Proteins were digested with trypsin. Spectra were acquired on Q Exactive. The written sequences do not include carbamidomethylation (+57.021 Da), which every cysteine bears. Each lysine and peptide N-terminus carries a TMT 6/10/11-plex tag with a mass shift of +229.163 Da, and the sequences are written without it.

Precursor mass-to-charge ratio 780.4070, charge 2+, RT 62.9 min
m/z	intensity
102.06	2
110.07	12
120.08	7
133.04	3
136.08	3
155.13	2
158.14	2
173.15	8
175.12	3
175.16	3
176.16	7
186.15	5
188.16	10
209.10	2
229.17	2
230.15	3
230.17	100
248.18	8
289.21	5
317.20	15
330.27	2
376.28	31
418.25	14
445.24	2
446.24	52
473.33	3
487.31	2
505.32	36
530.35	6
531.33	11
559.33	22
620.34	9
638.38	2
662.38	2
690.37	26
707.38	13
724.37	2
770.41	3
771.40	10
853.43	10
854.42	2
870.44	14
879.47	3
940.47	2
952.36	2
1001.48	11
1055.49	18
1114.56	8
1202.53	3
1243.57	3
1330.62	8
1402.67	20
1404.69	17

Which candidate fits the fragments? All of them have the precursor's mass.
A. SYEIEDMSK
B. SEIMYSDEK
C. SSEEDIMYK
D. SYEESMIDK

B, peptide SEIMYSDEK. Series b and y, matched ions: 2 for A, 14 for B, 2 for C and 2 for D.

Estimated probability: 0.99
Fragment assignments: 102.06 -> E immonium, 136.08 -> Y immonium, 230.17 -> cleaved tag, 289.21 -> a1, 317.20 -> b1, 376.28 -> y1, 418.25 -> a2, 446.24 -> b2, 487.31 -> y2-H2O, 505.32 -> y2, 531.33 -> a3, 559.33 -> b3, 620.34 -> y3, 690.37 -> b4, 707.38 -> y4, 771.40 -> precursor-H2O++, 853.43 -> b5, 870.44 -> y5, 940.47 -> b6, 1001.48 -> y6, 1055.49 -> b7, 1114.56 -> y7